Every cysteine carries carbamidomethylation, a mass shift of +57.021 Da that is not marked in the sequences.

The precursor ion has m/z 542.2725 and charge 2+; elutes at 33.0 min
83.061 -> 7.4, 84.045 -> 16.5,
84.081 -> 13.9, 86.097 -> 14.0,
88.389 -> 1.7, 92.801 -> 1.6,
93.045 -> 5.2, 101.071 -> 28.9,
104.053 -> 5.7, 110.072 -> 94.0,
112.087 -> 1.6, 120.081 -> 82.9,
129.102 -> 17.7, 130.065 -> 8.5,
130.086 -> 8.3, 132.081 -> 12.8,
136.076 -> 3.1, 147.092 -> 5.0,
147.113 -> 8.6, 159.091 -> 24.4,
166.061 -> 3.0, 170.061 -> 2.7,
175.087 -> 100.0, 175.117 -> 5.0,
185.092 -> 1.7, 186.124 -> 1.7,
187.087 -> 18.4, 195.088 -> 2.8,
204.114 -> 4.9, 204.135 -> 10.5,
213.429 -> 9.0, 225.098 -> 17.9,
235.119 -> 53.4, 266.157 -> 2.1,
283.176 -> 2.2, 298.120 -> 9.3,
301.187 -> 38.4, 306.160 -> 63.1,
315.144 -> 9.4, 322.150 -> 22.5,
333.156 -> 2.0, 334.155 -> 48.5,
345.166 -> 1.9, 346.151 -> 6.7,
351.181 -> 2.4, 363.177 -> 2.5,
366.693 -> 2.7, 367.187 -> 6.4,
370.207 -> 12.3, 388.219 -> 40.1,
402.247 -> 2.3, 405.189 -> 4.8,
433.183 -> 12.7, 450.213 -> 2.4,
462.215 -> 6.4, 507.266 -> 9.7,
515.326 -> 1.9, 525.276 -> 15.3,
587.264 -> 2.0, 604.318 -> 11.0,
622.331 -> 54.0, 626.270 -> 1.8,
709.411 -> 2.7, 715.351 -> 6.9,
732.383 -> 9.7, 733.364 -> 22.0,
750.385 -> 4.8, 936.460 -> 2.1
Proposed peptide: FWQPHSPGK
Estimated confidence: 99%
Theoretical neutral mass: 1082.5298 Da
Cleavages seen: 8 of 8
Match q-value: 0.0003
From protein: Reelin (DPMN_131701, A0A9D4FR46)
Position in protein: 728-736
Protein's organism: Dreissena polymorpha
Identified fragments: 84.045 (imm(Q-NH3)); 84.081 (imm(K-NH3)); 101.071 (imm(Q)); 110.072 (imm(H)); 120.081 (imm(F)); 129.102 (y_1-H2O); 130.086 (y_1-NH3); 147.113 (y_1); 159.091 (imm(W)); 185.092 (int(SP)); 186.124 (y_2-H2O); 204.135 (y_2); 225.098 (int(HS)); 235.119 (int(PH)); 283.176 (y_3-H2O); 301.187 (y_3); 306.160 (a_2); 315.144 (int(WQ)); 322.150 (int(PHS)); 334.155 (b_2); 363.177 (int(QPH)); 366.693 (y_7-H2O^2+); 367.187 (y_7-NH3^2+); 370.207 (y_4-H2O); 388.219 (y_4); 450.213 (int(QPHS)); 462.215 (b_3); 507.266 (y_5-H2O); 525.276 (y_5); 604.318 (y_6-H2O); 622.331 (y_6); 732.383 (y_7-H2O); 733.364 (y_7-NH3); 750.385 (y_7); 936.460 (y_8)

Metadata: The sample was taken from Dreissena polymorpha. Digestion of the proteins employed trypsin. MS/MS acquired on Q Exactive HF.